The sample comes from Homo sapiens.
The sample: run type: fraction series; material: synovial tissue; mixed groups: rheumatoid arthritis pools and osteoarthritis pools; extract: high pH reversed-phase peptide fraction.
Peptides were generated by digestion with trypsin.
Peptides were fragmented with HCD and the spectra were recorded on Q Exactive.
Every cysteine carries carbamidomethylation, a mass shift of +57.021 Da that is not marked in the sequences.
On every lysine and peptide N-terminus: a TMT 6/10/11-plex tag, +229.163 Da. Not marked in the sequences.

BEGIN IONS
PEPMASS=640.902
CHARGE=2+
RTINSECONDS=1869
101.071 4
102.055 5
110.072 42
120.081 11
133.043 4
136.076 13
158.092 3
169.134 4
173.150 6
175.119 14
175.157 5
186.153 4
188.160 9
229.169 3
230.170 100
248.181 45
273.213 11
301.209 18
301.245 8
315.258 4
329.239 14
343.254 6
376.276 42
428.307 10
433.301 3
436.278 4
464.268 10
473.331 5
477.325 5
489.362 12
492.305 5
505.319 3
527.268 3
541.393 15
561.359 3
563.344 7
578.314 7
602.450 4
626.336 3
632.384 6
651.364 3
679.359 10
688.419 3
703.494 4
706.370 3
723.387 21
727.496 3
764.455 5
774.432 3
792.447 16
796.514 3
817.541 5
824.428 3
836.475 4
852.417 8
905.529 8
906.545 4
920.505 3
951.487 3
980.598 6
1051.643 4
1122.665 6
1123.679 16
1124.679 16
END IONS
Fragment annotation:
376.276 → y1+
489.362 → y2+
602.450 → y3+
703.494 → y4+
817.541 → y5+
980.598 → y6+
301.209 → b1+
464.268 → b2+
578.314 → b3+
679.359 → b4+
792.447 → b5+
905.529 → b6+
774.432 → b5-H2O+
273.213 → a1+
436.278 → a2+
651.364 → a4+
764.455 → a5+
632.384 → precursor-NH3++
136.076 → immonium Y
230.170 → cleaved tag
Peptide candidates: {"AYNTLIK": "firm, 99%"}
Elemental formula: C54[13C]8H103N11[15N]2O15
Bonds covered: 6 of 6
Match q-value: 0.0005
From protein: Carnitine O-acetyltransferase (CRAT, P43155)